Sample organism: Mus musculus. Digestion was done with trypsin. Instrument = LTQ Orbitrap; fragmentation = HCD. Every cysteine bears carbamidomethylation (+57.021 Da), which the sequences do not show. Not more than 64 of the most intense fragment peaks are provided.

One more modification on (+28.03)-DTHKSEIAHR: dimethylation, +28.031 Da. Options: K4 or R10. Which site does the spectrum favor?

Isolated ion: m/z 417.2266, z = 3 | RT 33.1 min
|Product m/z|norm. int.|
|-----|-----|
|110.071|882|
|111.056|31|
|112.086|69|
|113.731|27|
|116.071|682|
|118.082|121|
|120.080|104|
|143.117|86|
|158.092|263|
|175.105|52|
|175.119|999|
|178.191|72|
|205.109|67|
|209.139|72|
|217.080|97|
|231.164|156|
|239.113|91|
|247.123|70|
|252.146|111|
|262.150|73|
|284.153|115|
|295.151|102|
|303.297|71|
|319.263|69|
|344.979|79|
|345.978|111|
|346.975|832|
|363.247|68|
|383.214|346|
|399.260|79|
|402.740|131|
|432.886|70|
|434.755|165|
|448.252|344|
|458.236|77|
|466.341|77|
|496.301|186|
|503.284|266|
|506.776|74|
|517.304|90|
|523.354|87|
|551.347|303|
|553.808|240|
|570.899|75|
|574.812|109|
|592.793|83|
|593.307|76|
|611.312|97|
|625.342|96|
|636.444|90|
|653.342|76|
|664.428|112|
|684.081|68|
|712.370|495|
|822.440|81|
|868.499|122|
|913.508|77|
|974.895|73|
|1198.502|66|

The ions y1 at 175.119, y3 at 383.214 and y6 at 712.370 fit K4 and not R10. The location is K4: (+28.03)-DTHK(+28.03)SEIAHR.

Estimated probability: 90%
Marked peaks: 175.119 = y1, 110.071 = Imm-H, 116.071 = a1, 712.370 = y6, 383.214 = y3, 503.284 = y8++, 158.092 = y1-NH3, 553.808 = y9++, 496.301 = y4, 434.755 = y7++, 868.499 = y7, 295.151 = y2-NH3, 625.342 = precursor++, 239.113 = internal-TH, 112.086 = Imm-R-NH3